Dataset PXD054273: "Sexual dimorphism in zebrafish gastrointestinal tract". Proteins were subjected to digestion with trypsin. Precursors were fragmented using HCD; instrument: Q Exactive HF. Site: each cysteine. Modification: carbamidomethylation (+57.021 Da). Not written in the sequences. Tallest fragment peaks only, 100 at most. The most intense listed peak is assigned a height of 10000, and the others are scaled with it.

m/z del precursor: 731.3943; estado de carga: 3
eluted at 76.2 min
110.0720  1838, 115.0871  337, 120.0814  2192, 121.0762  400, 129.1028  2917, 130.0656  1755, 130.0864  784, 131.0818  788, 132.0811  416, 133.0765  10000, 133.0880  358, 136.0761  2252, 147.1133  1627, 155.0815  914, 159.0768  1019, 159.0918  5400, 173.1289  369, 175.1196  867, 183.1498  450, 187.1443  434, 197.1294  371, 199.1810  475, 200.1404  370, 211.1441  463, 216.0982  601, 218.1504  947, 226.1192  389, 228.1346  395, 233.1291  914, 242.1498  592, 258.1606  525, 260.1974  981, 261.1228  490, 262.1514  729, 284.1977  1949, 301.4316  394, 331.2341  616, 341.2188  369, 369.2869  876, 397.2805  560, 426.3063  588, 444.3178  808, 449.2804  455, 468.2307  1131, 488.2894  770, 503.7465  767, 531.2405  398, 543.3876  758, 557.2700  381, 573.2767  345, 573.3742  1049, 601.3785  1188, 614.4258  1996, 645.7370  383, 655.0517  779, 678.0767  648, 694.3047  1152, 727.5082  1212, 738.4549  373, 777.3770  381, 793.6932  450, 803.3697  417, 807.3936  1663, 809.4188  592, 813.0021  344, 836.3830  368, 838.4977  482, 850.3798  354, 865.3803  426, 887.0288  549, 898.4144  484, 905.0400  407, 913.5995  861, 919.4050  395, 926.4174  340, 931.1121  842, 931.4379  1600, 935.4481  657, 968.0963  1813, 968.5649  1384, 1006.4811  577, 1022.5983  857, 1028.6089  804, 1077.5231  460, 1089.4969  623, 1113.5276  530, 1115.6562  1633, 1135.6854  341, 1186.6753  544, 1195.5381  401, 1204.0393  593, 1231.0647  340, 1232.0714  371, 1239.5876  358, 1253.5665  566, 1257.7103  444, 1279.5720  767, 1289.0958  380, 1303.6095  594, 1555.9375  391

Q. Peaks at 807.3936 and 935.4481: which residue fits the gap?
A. Delta = 128.0545; match: glutamine (Q) (residue mass 128.0586).

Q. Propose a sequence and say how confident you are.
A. SADKEYLQAASDWLAVLLAK (confidence 99%)

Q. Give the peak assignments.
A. 147.1133 -> y1 | 218.1504 -> y2 | 331.2341 -> y3 | 444.3178 -> y4 | 543.3876 -> y5 | 614.4258 -> y6 | 727.5082 -> y7 | 913.5995 -> y8 | 1028.6089 -> y9 | 1115.6562 -> y10 | 1186.6753 -> y11 | 1257.7103 -> y12 | 159.0768 -> b2 | 531.2405 -> b5 | 694.3047 -> b6 | 807.3936 -> b7 | 935.4481 -> b8 | 468.2307 -> b8++ | 1006.4811 -> b9 | 503.7465 -> b9++ | 1077.5231 -> b10 | 1279.5720 -> b12 | 129.1028 -> y1-H2O | 130.0864 -> y1-NH3 | 200.1404 -> y2-H2O | 426.3063 -> y4-H2O | 131.0818 -> a2 | 284.1977 -> int(LAV) | 397.2805 -> int(LAVL) | 136.0761 -> Imm-Y | 159.0918 -> Imm-W

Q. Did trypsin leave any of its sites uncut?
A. Missed cleavage count: 1; located after K4.

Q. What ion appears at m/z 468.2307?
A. The m/z 468.2307 peak is b8++, meaning the first 8 residues (SADKEYLQ), charge 2+.